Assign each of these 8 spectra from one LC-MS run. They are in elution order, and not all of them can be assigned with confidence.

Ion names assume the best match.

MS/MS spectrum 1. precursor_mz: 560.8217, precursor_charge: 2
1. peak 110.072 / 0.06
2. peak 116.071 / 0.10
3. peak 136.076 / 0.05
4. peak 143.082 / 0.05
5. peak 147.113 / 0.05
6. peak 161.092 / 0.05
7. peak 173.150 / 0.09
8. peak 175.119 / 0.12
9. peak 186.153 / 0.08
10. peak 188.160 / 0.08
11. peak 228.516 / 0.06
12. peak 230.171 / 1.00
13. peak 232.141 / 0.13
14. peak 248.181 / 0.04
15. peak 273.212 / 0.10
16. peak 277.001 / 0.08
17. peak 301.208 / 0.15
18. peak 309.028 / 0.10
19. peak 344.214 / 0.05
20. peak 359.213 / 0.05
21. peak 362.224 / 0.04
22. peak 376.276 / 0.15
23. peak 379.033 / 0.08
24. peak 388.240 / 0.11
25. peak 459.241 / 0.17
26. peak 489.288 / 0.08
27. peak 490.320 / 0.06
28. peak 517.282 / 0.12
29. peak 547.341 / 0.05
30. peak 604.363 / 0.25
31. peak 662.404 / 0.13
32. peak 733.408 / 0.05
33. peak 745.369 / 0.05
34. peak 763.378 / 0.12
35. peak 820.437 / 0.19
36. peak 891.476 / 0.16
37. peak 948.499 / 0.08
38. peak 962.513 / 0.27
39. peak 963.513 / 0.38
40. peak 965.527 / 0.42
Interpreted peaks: {"intact tag": 230.171, "a1": 273.212, "b1": 301.208, "y1": 376.276, "b2": 388.240, "a3": 489.288, "y3": 490.320, "b3": 517.282, "y4": 547.341, "y5": 604.363, "y6": 733.408, "b7": 745.369, "y7": 820.437}
Hits:
1. [TMT6plex]-ASEGGGGK[TMT6plex] | 99%
Intensity explained: 43%
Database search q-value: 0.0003

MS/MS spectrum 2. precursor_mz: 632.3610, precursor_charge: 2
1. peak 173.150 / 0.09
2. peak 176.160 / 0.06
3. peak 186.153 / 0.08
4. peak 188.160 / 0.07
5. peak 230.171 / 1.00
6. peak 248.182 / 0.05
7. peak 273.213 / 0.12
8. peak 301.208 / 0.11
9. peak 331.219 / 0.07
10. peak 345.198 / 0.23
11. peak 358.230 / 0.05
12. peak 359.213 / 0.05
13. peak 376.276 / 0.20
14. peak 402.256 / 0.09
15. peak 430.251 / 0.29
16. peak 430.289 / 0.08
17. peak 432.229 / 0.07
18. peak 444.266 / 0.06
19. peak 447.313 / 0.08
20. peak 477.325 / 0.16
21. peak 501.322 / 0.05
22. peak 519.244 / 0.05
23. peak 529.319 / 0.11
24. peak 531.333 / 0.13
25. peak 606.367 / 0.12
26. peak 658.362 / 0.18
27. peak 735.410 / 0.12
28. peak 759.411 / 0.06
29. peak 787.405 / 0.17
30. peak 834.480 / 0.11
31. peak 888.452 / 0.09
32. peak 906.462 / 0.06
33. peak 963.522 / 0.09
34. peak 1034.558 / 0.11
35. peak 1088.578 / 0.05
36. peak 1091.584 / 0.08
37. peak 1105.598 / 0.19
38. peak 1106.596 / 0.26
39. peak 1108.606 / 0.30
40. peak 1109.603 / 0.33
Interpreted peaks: {"intact tag": 230.171, "a1": 331.219, "b1": 359.213, "y1": 376.276, "y2-NH3": 430.289, "y2": 447.313, "b6": 888.452}
Hits:
1. [TMT6plex]-EEETVAK[TMT6plex] | 65%

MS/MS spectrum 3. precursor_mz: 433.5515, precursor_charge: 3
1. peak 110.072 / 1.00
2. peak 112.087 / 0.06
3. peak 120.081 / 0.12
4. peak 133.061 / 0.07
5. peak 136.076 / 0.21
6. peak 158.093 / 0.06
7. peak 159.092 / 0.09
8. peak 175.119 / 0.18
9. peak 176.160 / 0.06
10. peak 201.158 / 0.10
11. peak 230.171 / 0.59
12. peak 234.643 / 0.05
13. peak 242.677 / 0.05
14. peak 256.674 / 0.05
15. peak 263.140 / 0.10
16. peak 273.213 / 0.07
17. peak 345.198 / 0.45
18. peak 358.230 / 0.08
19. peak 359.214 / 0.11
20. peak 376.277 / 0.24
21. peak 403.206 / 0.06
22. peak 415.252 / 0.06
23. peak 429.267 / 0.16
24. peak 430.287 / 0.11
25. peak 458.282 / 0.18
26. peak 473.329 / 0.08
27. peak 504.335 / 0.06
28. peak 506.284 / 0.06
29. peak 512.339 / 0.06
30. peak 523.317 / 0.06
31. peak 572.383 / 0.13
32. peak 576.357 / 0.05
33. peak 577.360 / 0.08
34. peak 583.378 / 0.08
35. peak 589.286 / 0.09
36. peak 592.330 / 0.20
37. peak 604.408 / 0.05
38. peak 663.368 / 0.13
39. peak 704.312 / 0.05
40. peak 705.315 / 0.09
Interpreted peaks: {"imm(H)": 110.072, "imm(R-NH3)": 112.087, "y1-NH3": 158.093, "imm(W)": 159.092, "y1": 175.119, "intact tag": 230.171, "b1": 345.198, "y3": 403.206, "a2": 430.287, "b2": 458.282, "y4": 589.286, "y5": 704.312}
Hits:
1. [TMT6plex]-DIHDWNNR | 99%
Intensity explained: 52%
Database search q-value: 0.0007

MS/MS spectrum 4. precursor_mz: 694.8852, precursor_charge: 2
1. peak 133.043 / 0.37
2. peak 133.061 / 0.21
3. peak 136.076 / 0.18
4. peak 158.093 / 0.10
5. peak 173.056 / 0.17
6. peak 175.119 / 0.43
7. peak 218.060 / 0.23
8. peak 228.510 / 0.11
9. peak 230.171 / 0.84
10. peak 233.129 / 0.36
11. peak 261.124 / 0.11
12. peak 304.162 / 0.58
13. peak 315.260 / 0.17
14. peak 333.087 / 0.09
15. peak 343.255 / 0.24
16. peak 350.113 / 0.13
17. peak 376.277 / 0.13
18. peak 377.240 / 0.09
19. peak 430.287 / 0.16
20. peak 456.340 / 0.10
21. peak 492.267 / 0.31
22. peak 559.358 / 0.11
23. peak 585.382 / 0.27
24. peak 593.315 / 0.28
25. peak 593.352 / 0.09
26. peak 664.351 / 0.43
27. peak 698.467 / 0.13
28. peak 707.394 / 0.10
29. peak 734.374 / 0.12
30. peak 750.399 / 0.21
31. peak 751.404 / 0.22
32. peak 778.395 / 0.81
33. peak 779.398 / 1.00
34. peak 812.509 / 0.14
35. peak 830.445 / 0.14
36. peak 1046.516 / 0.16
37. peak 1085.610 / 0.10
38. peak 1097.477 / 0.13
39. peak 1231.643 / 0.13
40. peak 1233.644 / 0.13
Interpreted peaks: {"y1-NH3": 158.093, "y1": 175.119, "intact tag": 230.171, "y2": 304.162, "a1": 315.260, "b1": 343.255, "b2": 456.340, "b3": 585.382, "b4": 698.467, "b5": 812.509, "y9": 1046.516, "b8": 1085.610}
Hits:
1. [TMT6plex]-ILELNASDER | 99%
Intensity explained: 33%
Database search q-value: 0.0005

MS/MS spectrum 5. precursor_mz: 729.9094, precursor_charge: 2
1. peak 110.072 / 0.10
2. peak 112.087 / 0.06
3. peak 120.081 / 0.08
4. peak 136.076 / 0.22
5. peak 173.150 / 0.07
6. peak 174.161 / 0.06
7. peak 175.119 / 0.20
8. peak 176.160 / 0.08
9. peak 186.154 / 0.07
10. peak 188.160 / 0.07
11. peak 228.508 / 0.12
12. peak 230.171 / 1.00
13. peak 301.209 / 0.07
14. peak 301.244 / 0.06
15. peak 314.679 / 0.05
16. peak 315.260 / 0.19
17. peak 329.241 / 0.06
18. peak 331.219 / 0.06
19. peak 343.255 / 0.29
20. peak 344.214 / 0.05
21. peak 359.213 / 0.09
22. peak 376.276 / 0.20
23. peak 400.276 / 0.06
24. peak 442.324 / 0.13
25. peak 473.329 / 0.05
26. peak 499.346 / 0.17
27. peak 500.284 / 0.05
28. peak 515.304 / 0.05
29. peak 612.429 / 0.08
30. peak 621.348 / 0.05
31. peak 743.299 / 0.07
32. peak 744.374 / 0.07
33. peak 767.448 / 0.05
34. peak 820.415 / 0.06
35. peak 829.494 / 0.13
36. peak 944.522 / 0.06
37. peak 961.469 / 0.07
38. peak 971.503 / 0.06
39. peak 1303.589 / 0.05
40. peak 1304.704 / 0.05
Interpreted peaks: {"imm(R-NH3)": 112.087, "y1": 175.119, "intact tag": 230.171, "a1": 301.244, "b1": 329.241, "b2": 400.276, "b3": 515.304, "b6": 744.374, "y8": 829.494, "y9": 944.522, "b8": 971.503}
Hits:
1. [TMT6plex]-VADDGGLNLISR | 99%
Intensity explained: 40%
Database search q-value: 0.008

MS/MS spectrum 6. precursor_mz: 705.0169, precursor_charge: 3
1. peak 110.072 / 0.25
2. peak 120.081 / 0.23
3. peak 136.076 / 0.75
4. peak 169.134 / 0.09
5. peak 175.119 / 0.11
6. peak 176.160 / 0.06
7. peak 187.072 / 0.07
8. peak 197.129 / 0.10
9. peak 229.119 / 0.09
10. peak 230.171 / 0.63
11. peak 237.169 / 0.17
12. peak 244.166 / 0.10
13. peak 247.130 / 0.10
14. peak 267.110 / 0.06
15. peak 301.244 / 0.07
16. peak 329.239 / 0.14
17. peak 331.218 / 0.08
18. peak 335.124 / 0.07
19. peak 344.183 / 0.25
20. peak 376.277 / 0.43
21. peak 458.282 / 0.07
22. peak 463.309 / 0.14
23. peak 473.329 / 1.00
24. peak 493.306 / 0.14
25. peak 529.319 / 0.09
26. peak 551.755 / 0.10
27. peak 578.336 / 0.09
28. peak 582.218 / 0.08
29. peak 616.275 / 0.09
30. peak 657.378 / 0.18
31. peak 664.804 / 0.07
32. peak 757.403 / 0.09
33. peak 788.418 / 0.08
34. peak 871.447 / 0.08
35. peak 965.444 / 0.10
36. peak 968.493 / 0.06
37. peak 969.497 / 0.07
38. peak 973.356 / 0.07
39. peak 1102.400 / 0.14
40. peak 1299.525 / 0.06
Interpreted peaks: {"imm(F)": 120.081, "imm(Y)": 136.076, "y1": 175.119, "intact tag": 230.171, "y4++": 247.130, "b5": 757.403, "b6": 871.447}
Hits:
1. [TMT6plex]-NINADNIDYSAAEGFNR | 90%
Intensity explained: 30%
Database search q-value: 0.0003

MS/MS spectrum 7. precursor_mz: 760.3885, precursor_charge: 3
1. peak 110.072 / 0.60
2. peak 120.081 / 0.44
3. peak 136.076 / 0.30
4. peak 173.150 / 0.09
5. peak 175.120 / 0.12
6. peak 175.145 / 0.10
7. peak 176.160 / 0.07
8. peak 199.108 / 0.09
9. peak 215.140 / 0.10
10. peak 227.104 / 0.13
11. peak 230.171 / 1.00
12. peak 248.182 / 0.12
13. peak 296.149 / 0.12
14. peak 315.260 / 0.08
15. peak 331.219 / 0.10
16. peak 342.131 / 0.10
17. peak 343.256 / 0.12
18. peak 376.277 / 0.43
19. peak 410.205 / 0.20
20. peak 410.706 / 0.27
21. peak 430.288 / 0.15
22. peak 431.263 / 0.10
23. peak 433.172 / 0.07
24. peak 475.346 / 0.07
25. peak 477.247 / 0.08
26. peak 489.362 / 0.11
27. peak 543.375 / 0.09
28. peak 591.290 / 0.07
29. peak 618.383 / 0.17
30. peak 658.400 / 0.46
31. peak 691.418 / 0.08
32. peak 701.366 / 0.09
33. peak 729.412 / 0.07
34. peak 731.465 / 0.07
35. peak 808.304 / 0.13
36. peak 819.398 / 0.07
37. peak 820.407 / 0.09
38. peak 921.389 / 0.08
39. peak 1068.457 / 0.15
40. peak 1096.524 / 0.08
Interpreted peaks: {"imm(F)": 120.081, "imm(Y)": 136.076, "intact tag": 230.171, "b1": 331.219, "y1": 376.277}
Hits:
1. [TMT6plex]-TAATQDYDFIFENASK[TMT6plex] | 60%

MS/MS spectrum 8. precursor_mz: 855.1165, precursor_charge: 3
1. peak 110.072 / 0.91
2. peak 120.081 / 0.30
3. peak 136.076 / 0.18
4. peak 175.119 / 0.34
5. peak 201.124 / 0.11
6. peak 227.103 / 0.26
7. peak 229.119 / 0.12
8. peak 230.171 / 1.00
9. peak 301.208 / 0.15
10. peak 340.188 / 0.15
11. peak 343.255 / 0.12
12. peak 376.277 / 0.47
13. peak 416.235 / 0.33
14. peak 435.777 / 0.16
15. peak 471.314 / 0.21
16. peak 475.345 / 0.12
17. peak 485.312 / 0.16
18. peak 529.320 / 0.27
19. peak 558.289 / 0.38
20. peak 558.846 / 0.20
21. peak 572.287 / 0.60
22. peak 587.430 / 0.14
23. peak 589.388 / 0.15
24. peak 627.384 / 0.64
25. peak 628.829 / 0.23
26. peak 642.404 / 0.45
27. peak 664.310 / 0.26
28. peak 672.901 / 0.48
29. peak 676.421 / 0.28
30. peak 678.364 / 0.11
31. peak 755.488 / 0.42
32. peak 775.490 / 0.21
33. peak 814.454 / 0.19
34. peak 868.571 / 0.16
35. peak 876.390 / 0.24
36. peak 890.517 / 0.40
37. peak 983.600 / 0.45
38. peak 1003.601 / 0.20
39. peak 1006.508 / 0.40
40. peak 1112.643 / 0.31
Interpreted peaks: {"imm(F)": 120.081, "y1": 175.119, "intact tag": 230.171, "b4++": 435.777, "b5++": 485.312, "b6++": 558.846, "b1": 587.430, "y5": 664.310, "b8++": 672.901, "y7": 876.390}
Hits:
1. [TMT6plex]-K[TMT6plex]PEGVFLDITEPDSIEC[Carbamidomethyl]R | 90%
Intensity explained: 27%
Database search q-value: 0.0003

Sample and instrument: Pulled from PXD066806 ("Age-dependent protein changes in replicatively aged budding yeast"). Origin (species): Saccharomyces cerevisiae. The sample: strain: BY4743 (diploid); material: isolated nuclei. The protease here was trypsin. Instrument | Q Exactive.